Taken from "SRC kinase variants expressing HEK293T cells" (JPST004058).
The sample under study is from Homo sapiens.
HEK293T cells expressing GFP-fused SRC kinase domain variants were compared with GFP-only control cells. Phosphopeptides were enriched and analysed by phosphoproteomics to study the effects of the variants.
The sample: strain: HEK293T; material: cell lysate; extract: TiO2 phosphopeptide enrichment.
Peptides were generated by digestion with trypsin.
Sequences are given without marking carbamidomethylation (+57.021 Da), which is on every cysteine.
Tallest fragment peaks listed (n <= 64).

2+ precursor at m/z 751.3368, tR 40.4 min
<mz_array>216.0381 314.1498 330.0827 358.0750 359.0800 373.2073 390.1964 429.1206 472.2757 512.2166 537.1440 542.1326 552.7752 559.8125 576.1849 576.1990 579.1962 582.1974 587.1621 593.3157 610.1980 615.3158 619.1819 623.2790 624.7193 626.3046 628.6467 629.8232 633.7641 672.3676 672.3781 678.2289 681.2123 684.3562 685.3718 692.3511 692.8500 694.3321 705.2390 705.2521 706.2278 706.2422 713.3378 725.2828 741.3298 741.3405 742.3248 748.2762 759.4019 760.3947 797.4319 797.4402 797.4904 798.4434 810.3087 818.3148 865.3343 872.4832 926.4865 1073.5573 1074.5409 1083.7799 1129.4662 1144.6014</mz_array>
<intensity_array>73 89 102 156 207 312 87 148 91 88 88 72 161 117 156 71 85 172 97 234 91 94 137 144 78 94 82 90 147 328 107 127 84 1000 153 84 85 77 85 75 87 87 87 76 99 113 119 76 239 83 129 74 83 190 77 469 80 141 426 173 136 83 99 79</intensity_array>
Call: NY[+79.9663]AFEIPDVPEK, very high
Modified residues: phosphorylation on Y2 | Formula: C66H97N14O24P | Mass error: +3.5 ppm | Cleavages seen: 7 of 11 | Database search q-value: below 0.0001 | Protein match: DNA polymerase alpha catalytic subunit (POLA1, P09884) | Neutral mass: 1500.659 Da | Residues whose order the peaks leave open: N1-Y2, P7-D8, P10-K12
Peak annotations:
* 373.2073 = y_3
* 472.2757 = y_4
* 684.3562 = y_6
* 797.4402 = y_7
* 926.4865 = y_8
* 1073.5573 = y_9
* 1144.6014 = y_10
* 358.0750 = b_2
* 429.1206 = b_3
* 576.1849 = b_4
* 705.2390 = b_5
* 818.3148 = b_6
* 1129.4662 = b_9
* 330.0827 = a_2
* 742.3248 = precursor-H2O(2+)